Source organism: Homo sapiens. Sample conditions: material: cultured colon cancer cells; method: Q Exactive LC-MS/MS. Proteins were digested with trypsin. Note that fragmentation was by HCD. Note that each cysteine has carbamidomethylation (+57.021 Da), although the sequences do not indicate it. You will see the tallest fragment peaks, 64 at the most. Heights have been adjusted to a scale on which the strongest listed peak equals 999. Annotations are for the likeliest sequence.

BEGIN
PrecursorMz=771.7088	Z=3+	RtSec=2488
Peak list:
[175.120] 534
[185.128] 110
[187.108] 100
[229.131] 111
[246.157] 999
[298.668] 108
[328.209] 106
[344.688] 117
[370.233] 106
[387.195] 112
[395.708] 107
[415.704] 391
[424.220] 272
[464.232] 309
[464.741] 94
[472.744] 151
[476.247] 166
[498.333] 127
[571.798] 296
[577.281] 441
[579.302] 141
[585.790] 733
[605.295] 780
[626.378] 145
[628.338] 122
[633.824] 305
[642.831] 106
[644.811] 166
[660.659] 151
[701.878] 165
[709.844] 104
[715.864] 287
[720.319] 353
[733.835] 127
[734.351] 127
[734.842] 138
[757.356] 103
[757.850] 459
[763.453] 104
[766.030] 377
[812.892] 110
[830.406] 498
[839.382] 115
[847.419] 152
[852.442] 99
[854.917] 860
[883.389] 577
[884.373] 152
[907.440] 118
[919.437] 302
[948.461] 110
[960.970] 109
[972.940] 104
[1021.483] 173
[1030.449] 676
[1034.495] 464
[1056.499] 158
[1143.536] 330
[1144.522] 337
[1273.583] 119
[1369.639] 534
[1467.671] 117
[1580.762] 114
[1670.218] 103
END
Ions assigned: 175.12 = y1, 246.16 = y2, 476.25 = y4, 605.30 = y5, 720.32 = y6, 883.39 = y7, 1030.45 = y8, 1143.54 = y9, 1369.64 = y11, 733.84 = y12++, 370.23 = b3, 298.67 = b5++, 395.71 = b7++, 847.42 = b8, 424.22 = b8++, 472.74 = b9++, 585.79 = b11++, 715.86 = b13++, 854.92 = b15++, 919.44 = b16++, 1034.50 = b18++, 229.13 = y2-NH3, 579.30 = b5-NH3, 387.20 = b7-NH3++, 830.41 = b8-NH3, 415.70 = b8-NH3++, 464.23 = b9-NH3++, 577.28 = b11-NH3++, 633.82 = b12-NH3++, 960.97 = b17-H2O++, 766.03 = p-NH3+++
Call: GRRPEHGGPPELFYDETEAR
Est. probability: 0.99
Alternatives: -
Modifications: none
Error: +4.8 ppm
Share of listed intensity explained: 71%
Observed mass: 2312.105 Da
Order not shown by the fragments: G1-R3, P4-E5, H6-G7, P10-E11, T17-E18